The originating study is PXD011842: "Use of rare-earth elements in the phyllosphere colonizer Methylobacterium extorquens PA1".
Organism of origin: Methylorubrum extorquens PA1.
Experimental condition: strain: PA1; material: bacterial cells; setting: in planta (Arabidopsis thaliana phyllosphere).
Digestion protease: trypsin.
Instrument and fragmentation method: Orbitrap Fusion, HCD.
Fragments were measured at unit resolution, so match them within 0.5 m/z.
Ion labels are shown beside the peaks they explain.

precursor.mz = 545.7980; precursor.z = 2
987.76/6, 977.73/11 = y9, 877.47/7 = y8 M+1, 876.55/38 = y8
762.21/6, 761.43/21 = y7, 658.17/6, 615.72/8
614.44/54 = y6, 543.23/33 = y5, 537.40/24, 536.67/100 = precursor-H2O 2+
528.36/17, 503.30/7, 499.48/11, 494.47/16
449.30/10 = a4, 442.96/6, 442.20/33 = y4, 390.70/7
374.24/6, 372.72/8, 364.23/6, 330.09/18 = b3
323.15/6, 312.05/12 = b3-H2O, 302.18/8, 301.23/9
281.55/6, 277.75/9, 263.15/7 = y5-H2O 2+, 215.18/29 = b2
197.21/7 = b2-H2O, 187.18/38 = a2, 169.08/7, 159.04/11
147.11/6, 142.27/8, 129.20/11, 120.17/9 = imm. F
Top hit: LTDFATPLGR
Confidence in the match: firm, 99%
Could also be: none
Formula: C49H79N13O15
Theoretical neutral mass: 1089.5819 Da
Matched intensity: 67%
Backbone bonds with an ion: 6 of 9
Order not fixed by the main ion series: P7-R10